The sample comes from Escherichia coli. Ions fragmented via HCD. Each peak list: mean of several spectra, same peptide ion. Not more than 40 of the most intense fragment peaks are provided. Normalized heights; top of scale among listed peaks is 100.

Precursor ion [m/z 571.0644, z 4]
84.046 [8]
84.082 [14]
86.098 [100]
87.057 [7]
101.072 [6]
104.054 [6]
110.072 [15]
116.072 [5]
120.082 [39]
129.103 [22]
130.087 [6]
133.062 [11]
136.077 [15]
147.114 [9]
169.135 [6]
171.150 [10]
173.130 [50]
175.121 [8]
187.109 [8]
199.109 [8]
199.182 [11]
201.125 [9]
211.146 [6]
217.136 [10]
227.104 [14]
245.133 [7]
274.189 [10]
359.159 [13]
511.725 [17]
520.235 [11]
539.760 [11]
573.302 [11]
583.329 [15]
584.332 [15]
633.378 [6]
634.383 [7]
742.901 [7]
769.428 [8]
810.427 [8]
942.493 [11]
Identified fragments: {"y1": 147.114, "y10++": 583.329, "b2": 201.125, "y1-H2O": 129.103, "y1-NH3": 130.087, "a2": 173.130, "immonium K-NH3": 84.082, "immonium L/I": 86.098, "immonium M": 104.054, "immonium Y": 136.077}
Call: SIDDTKVMLIDTDYGKLILK
ID confidence: low